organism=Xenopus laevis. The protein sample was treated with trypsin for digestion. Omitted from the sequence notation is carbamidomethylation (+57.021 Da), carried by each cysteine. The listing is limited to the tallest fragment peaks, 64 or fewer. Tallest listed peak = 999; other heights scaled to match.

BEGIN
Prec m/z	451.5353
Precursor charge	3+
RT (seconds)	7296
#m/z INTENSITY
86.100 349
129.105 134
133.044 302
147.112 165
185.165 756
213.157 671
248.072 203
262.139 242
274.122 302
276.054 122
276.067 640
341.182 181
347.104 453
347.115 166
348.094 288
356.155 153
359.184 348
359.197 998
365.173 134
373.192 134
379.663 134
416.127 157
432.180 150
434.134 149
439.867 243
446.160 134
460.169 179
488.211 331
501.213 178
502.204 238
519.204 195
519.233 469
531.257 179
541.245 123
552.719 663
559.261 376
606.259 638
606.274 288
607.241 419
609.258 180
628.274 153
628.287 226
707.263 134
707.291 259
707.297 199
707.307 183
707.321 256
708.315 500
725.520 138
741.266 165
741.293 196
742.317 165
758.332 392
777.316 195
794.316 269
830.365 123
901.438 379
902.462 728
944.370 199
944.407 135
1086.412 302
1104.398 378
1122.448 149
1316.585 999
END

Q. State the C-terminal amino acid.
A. Lysine, written K.

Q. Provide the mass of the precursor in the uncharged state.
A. Neutral mass: 1351.584 Da; formula: (m/z − 1.00728) × 3.

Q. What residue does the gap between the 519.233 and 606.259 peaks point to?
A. The gap comes to 87.026. The residue that fits is serine (S), residue mass 87.032.

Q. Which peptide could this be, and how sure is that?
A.
1) VLCDASTSCPDK [near certain, 99%]

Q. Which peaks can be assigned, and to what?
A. 147.112: y1, 262.139: y2, 359.197: y3, 519.233: y4, 606.259: y5, 707.307: y6, 794.316: y7, 213.157: b2, 373.192: b3, 488.211: b4, 559.261: b5, 129.105: y1-H2O, 341.182: y3-H2O, 501.213: y4-H2O, 502.204: y4-NH3, 777.316: y7-NH3, 1122.448: y10-H2O, 541.245: b5-H2O, 628.274: b6-H2O, 185.165: a2, 531.257: a5, 347.104: internal-CDA, 434.134: internal-CDAS, 86.100: imm(L/I), 133.044: imm(C(cam))

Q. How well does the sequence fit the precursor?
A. The calculated m/z is 451.5322, so the error is +6.8 ppm.

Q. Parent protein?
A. Granulin L homeolog isoform X1 (grn.L, A0A1L8ES81), residues 293 to 304.

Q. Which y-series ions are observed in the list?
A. y1, y2, y3, y4, y5, y6 and y7.

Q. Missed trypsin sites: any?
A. The peptide contains none.